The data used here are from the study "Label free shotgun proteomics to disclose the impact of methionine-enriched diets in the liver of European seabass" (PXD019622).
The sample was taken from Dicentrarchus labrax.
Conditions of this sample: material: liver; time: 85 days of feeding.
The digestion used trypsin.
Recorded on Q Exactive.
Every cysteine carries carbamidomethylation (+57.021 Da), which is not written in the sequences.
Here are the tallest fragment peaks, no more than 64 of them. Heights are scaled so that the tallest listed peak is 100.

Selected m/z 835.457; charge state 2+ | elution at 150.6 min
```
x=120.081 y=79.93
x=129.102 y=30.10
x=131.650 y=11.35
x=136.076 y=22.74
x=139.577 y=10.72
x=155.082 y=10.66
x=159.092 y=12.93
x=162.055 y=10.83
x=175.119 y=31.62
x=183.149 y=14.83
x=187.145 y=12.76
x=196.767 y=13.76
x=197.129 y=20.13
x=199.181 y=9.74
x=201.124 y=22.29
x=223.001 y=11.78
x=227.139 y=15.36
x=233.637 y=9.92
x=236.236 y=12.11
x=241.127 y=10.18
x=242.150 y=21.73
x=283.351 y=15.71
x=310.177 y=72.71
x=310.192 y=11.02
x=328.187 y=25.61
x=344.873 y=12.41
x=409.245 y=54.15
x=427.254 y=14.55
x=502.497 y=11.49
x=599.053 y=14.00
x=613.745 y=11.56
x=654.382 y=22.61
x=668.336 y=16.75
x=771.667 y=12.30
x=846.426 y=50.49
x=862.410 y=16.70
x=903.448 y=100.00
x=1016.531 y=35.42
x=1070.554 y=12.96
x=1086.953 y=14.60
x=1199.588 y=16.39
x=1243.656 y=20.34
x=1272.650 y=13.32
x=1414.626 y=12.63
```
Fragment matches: 175.119 (y1), 846.426 (y7), 903.448 (y8), 1016.531 (y9), 1243.656 (y11), 227.139 (b2), 328.187 (b3), 427.254 (b4), 654.382 (b6), 310.177 (b3-H2O), 409.245 (b4-H2O), 155.082 (GP internal), 201.124 (TV internal), 120.081 (imm F), 159.092 (imm W)
Possible sequences:
- [Acetyl]-ALTVNLIGPSPWGFR	very strong, 99%
Modified residues: acetylation on the N-terminus
Formula: C79H120N20O20
Share of listed intensity explained: 58%
Bond coverage: 7 of 14
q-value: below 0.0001
Source protein: PDZ and LIM domain protein 2 (pdlim2, A0A8P4KCQ7)
Protein's organism: Dicentrarchus labrax